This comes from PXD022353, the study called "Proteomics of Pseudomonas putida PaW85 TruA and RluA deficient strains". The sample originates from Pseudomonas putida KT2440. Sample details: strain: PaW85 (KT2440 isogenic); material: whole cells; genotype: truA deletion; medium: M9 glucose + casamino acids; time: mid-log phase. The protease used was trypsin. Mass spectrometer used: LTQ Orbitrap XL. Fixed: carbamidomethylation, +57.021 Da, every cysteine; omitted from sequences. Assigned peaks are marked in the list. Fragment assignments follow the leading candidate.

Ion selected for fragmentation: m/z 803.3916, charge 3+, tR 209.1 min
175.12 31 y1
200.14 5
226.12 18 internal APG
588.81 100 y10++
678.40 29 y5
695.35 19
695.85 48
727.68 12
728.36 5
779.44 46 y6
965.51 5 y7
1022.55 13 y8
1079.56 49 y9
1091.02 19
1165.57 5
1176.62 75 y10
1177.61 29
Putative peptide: LGDDM(ox)TGVDLGAAPGGWTYQLVR - 0.65 / LGDDMTGVDLGASPGGWTYQLVR - 0.25
Precursor neutral mass: 2407.153 Da